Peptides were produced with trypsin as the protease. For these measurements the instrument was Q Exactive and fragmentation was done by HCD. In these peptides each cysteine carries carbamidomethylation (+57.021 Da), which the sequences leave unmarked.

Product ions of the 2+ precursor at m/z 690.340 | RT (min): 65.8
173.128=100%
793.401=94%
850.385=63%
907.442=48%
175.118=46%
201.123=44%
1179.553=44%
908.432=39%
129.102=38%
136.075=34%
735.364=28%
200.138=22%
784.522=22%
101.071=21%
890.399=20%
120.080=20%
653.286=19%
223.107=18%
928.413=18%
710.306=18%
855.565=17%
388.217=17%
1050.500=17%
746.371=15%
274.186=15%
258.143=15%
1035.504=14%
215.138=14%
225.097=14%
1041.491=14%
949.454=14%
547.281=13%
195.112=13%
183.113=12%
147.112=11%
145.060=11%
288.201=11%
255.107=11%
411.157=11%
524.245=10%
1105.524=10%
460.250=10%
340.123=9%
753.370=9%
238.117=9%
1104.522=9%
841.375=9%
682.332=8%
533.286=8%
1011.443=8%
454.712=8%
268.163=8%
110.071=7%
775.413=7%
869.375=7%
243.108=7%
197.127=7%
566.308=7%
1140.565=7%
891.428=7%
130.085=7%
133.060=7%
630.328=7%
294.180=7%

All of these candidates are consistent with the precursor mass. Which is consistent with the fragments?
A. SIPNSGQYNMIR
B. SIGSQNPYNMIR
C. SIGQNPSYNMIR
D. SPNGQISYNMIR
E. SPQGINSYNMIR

B; SIGSQNPYNMIR. b and y ion matches: 5 for A, 9 for B, 6 for C, 3 for D and 3 for E.

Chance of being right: 99%
Annotated peaks: 101.071: imm Q | 136.075: imm Y | 145.060: int. GS | 173.128: a2 | 175.118: y1 | 183.113: b2-H2O | 201.123: b2 | 243.108: int. QN | 258.143: b3 | 288.201: y2 | 533.286: y4 | 793.401: y6 | 907.442: y7 | 1035.504: y8 | 1104.522: y9-H2O | 1105.524: y9-H2O isotope | 1179.553: y10